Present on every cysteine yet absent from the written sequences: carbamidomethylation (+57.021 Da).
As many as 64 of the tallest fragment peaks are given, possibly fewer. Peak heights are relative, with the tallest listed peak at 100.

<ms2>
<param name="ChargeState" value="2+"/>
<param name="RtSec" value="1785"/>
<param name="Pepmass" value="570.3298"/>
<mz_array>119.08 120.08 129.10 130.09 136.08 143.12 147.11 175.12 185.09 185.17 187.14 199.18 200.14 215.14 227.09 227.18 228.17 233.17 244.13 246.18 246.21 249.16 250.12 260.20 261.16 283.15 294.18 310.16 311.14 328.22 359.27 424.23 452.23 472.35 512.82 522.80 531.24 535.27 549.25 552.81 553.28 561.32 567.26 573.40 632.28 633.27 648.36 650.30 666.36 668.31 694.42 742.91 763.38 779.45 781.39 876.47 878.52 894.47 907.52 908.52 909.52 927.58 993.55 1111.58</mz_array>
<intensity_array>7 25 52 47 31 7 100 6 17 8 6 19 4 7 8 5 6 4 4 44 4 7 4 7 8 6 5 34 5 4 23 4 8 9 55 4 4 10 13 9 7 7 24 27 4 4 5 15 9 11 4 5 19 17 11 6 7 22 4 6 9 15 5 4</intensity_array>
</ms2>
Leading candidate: DPK(+226.08)TILVK
Confidence in the match: 0.85
Lower-ranked matches: none of these, 0.15
Modifications: biotinylation on K3; Monoisotopic mass: 1138.6420 Da; Cleavages seen: 7 of 7; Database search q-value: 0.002; Neutral mass: 1138.645 Da; Order taken from the database: none
Identified fragments: 129.10 -> y1-H2O; 130.09 -> y1-NH3; 147.11 -> y1; 185.09 -> a2; 187.14 -> internal TI-CO; 199.18 -> internal IL-CO; 215.14 -> internal TI; 227.18 -> internal IL; 228.17 -> y2-H2O; 246.18 -> y2; 328.22 -> internal TIL; 359.27 -> y3; 452.23 -> internal PK(+226.08); 472.35 -> y4; 512.82 -> y7++; 535.27 -> internal PK(+226.08)T-H2O; 549.25 -> b3-H2O; 553.28 -> internal PK(+226.08)T; 561.32 -> precursor-H2O++; 567.26 -> b3; 573.40 -> y5; 650.30 -> b4-H2O; 666.36 -> internal PK(+226.08)TI; 668.31 -> b4; 763.38 -> b5-H2O; 779.45 -> internal PK(+226.08)TIL; 781.39 -> b5; 876.47 -> b6-H2O; 878.52 -> internal PK(+226.08)TILV; 894.47 -> b6; 927.58 -> y6; 993.55 -> b7

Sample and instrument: The sample: organism: Plasmodium falciparum; strain: NF54; extract: streptavidin pull-down of biotinylated proteins; method: nanoLC-MS/MS Orbitrap Exploris 480 DDA positive mode. The proteins were cleaved with trypsin. Tandem mass spectra were obtained by HCD.